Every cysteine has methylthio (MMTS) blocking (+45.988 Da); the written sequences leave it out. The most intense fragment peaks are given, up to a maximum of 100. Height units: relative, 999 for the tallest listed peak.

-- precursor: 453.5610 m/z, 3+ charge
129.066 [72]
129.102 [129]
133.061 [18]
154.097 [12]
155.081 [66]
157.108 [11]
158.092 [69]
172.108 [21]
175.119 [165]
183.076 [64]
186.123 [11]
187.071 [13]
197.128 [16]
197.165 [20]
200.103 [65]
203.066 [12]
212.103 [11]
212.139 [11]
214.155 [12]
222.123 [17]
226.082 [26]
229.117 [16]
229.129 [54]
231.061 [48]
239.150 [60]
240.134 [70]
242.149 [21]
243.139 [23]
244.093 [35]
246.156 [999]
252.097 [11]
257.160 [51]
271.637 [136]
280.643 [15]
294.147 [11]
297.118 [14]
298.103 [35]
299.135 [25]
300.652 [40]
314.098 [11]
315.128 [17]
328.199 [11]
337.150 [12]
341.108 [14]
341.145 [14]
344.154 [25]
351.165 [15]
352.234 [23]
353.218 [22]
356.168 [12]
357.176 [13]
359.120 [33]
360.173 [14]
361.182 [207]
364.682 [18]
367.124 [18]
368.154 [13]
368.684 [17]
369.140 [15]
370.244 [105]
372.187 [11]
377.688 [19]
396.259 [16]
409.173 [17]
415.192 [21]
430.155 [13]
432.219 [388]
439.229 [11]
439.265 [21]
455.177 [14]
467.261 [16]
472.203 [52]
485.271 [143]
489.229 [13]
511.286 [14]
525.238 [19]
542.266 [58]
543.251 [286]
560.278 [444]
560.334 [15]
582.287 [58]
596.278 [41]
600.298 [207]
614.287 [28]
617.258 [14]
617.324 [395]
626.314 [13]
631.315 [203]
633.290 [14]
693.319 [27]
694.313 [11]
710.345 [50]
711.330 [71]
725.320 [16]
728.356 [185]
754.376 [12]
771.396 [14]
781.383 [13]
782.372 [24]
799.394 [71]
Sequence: KQLDDQAQADAR
Est. probability: 0.99
Monoisotopic mass: 1357.6586 Da; Mass error: +1.9 ppm; Explained intensity: 77%; Cleavages seen: 10 of 11; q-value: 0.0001; From protein: SART-1 family protein DOT2 (AXG93_4776s1070, A0A176VUA6); Position in protein: 566-577; Species: Marchantia polymorpha; Observed mass: 1357.661 Da; Order not fixed by the main ion series: K1-Q2
Assigned peaks:
157.108	y1-H2O
158.092	y1-NH3
172.108	QA-CO internal
175.119	y1
187.071	AD internal
200.103	QA internal
203.066	DD-CO internal
214.155	QL-CO internal
229.117	LD internal
229.129	y2-NH3
231.061	DD internal
239.150	b2-H2O
240.134	b2-NH3
242.149	QL internal
243.139	b4++
244.093	DQ internal
246.156	y2
257.160	b2
271.637	y5-H2O++
280.643	y5++
300.652	b5++
315.128	DQA internal
344.154	y3-NH3
352.234	b3-H2O
353.218	b3-NH3
356.168	b6-NH3++
357.176	QLD internal
359.120	DDQ internal
361.182	y3
364.682	b6++
370.244	b3
415.192	y4-NH3
430.155	DDQA internal
432.219	y4
467.261	b4-H2O
472.203	QLDD internal
485.271	b4
542.266	y5-H2O
543.251	y5-NH3
560.278	y5
582.287	b5-H2O
600.298	b5
614.287	y6-NH3
631.315	y6
710.345	b6-H2O
711.330	b6-NH3
728.356	b6
771.396	a7
781.383	b7-H2O
782.372	b7-NH3
799.394	b7

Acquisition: The sample was taken from Marchantia polymorpha. Digest: trypsin. For these measurements the instrument was Orbitrap Exploris 480 and fragmentation was done by HCD.